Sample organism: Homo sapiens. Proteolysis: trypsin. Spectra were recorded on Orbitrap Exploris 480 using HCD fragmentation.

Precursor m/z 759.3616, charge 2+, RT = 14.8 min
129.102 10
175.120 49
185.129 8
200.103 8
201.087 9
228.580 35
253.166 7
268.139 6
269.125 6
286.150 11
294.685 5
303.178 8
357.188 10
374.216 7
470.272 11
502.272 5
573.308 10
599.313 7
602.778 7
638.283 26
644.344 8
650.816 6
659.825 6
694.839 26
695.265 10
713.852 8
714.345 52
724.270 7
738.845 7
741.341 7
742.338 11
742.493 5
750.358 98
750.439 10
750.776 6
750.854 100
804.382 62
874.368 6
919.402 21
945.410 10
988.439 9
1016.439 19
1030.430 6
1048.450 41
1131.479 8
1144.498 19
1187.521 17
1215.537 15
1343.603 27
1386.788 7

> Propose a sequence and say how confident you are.
EALREDC[Carbamidomethyl]AAQAQR
Reliability: 0.99

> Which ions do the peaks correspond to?
| m/z | ion |
|---|---|
| 175.120 | y(1) |
| 185.129 | internal AL |
| 200.103 | internal AQ |
| 201.087 | b(2) |
| 286.150 | y(2)-NH3 |
| 303.178 | y(2) |
| 357.188 | y(3)-NH3 |
| 374.216 | y(3) |
| 470.272 | b(4) |
| 502.272 | y(4) |
| 573.308 | y(5) |
| 599.313 | b(5) |
| 602.778 | y(10)++ |
| 644.344 | y(6) |
| 650.816 | y(11)-NH3++ |
| 694.839 | y(12)++ |
| 714.345 | b(6) |
| 750.358 | precursor-H2O++ |
| 750.854 | precursor-NH3++ |
| 804.382 | y(7) |
| 874.368 | b(7) |
| 919.402 | y(8) |
| 945.410 | b(8) |
| 1016.439 | b(9) |
| 1030.430 | y(9)-H2O |
| 1048.450 | y(9) |
| 1144.498 | b(10) |
| 1187.521 | y(10)-NH3 |
| 1215.537 | b(11) |
| 1343.603 | b(12) |

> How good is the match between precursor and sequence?
The calculated m/z comes out at 759.3599, for an error of +2.2 ppm.